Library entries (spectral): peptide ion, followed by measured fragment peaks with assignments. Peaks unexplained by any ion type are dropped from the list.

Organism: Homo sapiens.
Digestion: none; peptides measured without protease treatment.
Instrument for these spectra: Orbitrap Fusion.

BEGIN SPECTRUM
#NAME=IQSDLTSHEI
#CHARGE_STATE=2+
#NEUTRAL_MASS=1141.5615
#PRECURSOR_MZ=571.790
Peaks
101.0700 6 <imm. Q> / 110.0714 24 <imm. H> / 197.1035 4 <int. SH-CO>
225.0986 16 <int. SH> / 225.1236 22 <b2-NH3> / 242.1506 31 <b2>
243.1339 9 <y2-H2O> / 249.0985 3 <int. HE-H2O> / 267.1088 18 <int. HE>
308.1353 4 <int. TSH-H2O> / 316.1503 5 <int. SDL> / 326.1450 9 <int. TSH>
354.1409 18 <int. SHE> / 398.2040 45 <y3> / 439.2311 4 <int. LTSH>
455.1909 14 <int. TSHE> / 467.2245 7 <y4-H2O> / 485.2363 31 <y4>
506.2408 19 <b9²⁺> / 568.2744 17 <y5-H2O> / 586.2844 36 <y5>
699.3682 22 <y6> / 814.3973 19 <y7> / 865.4078 3 <b8-NH3>
883.4180 17 <y8-H2O> / 901.4271 100 <y8> / 994.4479 8 <b9-NH3>
1011.4731 7 <b9> / 1012.4614 43 <y9-NH3> / 1029.4858 10 <y9>
END SPECTRUM
Match confidence: confident

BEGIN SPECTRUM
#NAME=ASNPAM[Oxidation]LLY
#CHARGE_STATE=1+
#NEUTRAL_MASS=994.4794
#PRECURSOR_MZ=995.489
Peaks
273.1198 44 <b3> / 352.1625 38 <b4-H2O> / 353.1456 24 <b4-NH3>
370.1721 52 <b4> / 413.2134 25 <a5> / 423.1996 28 <b5-H2O>
424.1835 51 <b5-NH3> / 441.2094 58 <b5> / 524.2473 50 <b6-CH4SO>
570.2347 36 <b6-H2O> / 571.2191 27 <b6-NH3> / 588.2460 100 <b6>
637.3311 87 <b7-CH4SO> / 659.3778 44 <y6-CH4SO> / 683.3204 35 <b7-H2O>
684.3036 41 <b7-NH3> / 701.3303 80 <b7> / 723.3779 34 <y6>
750.4165 61 <b8-CH4SO>
END SPECTRUM
Match confidence: confident

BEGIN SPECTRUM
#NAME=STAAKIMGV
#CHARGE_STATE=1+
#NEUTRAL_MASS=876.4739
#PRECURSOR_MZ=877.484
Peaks
189.0881 3 <b2> / 200.1400 30 <int. AK> / 260.1243 40 <b3>
271.1777 5 <int. AAK> / 303.1688 5 <a4> / 306.1501 3 <y3>
313.1526 5 <b4-H2O> / 331.1621 45 <b4> / 384.2622 11 <int. AAKI>
459.2571 22 <b5> / 544.3500 18 <a6> / 547.3274 8 <y5>
554.3300 49 <b6-H2O> / 572.3410 100 <b6> / 618.3604 4 <y6>
703.3856 16 <b7>
END SPECTRUM
Match confidence: confident

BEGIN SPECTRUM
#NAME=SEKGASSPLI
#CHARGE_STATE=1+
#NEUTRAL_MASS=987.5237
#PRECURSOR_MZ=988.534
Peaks
183.1494 9 <int. PL-CO> / 211.1444 46 <int. PL> / 257.1605 10 <int. KGA>
342.2391 80 <y3> / 344.1928 10 <int. KGAS> / 402.2007 21 <b4>
429.2724 13 <y4> / 473.2364 79 <b5> / 542.2587 33 <b6-H2O>
560.2673 71 <b6> / 619.3081 12 <a7> / 629.2905 50 <b7-H2O>
644.3662 16 <y7> / 647.3010 100 <b7> / 772.4579 43 <y8>
829.4487 24 <a9> / 839.4259 21 <b9-H2O> / 857.4357 17 <b9>
END SPECTRUM
Match confidence: confident

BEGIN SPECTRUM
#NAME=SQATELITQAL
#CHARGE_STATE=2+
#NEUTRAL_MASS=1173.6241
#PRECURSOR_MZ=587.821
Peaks
132.1019 66 <y1> / 155.0817 12 <int. AT-H2O> / 173.0927 9 <int. AT>
197.1291 11 <int. IT-H2O> / 199.0719 11 <b2-NH3> / 200.1032 13 <int. QA>
203.1392 48 <y2> / 212.1032 19 <int. TQ-H2O> / 215.1394 9 <int. IT>
216.0983 84 <b2> / 230.1140 99 <int. TQ> / 231.0981 12 <int. TE>
243.1337 9 <int. EL> / 283.1413 8 <int. QAT-H2O> / 284.1244 27 <int. ATE-H2O>
287.1357 32 <b3> / 301.1513 37 <int. QAT> / 302.1353 23 <int. ATE>
313.1876 25 <y3-H2O> / 314.1721 10 <y3-NH3> / 344.1813 25 <int. TEL>
370.1730 20 <b4-H2O> / 371.1561 9 <b4-NH3> / 388.1835 16 <b4>
414.2368 11 <y4-H2O> / 415.2194 47 <y4-NH3> / 432.2460 13 <y4>
499.2162 45 <b5-H2O> / 517.2260 41 <b5> / 528.3013 12 <y5-NH3>
602.3165 20 <a6> / 612.2997 74 <b6-H2O> / 613.2845 17 <b6-NH3>
630.3104 100 <b6> / 725.3857 23 <b7-H2O> / 743.3948 25 <b7>
826.4307 12 <b8-H2O>
END SPECTRUM
Match confidence: confident

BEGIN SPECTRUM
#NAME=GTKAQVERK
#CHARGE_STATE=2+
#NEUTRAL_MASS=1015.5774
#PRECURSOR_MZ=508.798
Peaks
101.0702 3 <imm. Q> / 129.1023 68 <y1-H2O> / 131.0817 4 <a2>
147.1131 5 <y1> / 159.0763 2 <b2> / 212.1390 1 <int. TK-H2O>
230.1501 3 <int. TK> / 269.1613 5 <b3-H2O> / 286.1878 3 <y2-NH3>
287.1725 2 <b3> / 299.1716 2 <int. AQV> / 303.2148 6 <y2>
340.1985 7 <b4-H2O> / 358.2087 6 <b4> / 415.2307 2 <y3-NH3>
421.2491 2 <y7-NH3²⁺> / 432.2574 7 <y3> / 513.2787 3 <int. QVER>
531.3280 12 <y4> / 641.3757 4 <y5-H2O> / 642.3621 8 <y5-NH3>
659.3848 37 <y5> / 712.4131 3 <y6-H2O> / 713.3986 9 <y6-NH3>
730.4219 100 <y6> / 841.4941 2 <y7-NH3> / 858.5165 31 <y7>
END SPECTRUM
Match confidence: confident